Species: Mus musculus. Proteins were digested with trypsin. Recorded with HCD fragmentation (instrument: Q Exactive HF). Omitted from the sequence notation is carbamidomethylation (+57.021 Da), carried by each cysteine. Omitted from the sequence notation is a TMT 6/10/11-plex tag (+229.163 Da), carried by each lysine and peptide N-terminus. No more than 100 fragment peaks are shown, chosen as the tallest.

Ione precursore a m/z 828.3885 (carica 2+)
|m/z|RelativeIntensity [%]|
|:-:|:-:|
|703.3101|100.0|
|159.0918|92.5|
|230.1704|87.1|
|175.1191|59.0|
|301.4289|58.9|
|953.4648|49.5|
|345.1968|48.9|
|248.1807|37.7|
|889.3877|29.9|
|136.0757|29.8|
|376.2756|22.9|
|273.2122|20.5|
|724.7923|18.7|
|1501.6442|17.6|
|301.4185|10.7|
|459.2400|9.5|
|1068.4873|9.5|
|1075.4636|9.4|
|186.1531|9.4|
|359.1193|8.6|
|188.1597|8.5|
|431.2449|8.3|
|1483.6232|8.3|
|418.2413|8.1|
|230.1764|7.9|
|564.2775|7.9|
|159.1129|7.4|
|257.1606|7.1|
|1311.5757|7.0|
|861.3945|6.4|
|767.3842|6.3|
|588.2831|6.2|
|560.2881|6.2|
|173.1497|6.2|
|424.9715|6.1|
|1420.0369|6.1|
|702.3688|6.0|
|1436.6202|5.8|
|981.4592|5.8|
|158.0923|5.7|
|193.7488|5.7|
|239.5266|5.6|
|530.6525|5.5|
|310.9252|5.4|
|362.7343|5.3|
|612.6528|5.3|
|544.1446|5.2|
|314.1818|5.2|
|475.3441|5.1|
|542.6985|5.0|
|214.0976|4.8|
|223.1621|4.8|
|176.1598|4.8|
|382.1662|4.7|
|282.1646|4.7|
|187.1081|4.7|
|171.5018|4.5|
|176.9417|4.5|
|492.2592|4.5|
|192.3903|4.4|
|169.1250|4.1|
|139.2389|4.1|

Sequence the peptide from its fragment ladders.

Precursor (2+) at m/z 828.3885: neutral mass 1654.762 Da.

Stepping through the y ions from the C-terminus, beginning from water plus a proton (19.018):
y1 175.1191: +156.1013 = R
y? 418.2413: +243.1222 = a gap consistent with R + S
y? 767.3842: +349.1429 = a gap consistent with W + Y
y? 953.4648: +186.0806 = W
y? 1068.4873: +115.0225 = D
y? 1311.5757: +243.0884 = a gap consistent with D + Q, or E + N, or G + W
Between the last y ion and the whole peptide (MH+): 344.19 = D with the terminal +229.16

Stepping through the b ions from the N-terminus, beginning from a proton (1.007):
b1 345.1968: +344.1895 = D with the terminal +229.16
b2 459.2400: +114.0432 = N
b3 588.2831: +129.0431 = E
b4 703.3101: +115.0270 = D
b5 889.3877: +186.0776 = W
b6 1075.4636: +186.0759 = W

b 1075.4636 plus y 418.2413 differs from the neutral mass plus two protons by 163.07 = Y

Reading, N- to C-terminus: DNEDWWY<243.1222>R (unresolved stretches are given as masses).

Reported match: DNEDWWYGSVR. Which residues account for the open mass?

243.1222: GSV, 243.122 by calculation
The peptide's calculated mass is 1654.758 Da.

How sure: near certain, 99%
Marked peaks:
  703.3101 b4
  159.0918 Imm-W
  230.1704 intact tag
  175.1191 y1
  953.4648 y7
  345.1968 b1
  889.3877 b5
  136.0757 Imm-Y
  459.2400 b2
  1068.4873 y8
  1075.4636 b6
  359.1193 internal NED
  431.2449 a2
  418.2413 y4
  564.2775 y5-NH3
  159.1129 internal SV-CO
  257.1606 y2-NH3
  1311.5757 y10
  861.3945 a5
  767.3842 y6
  588.2831 b3
  560.2881 a3
  158.0923 y1-NH3
  187.1081 internal SV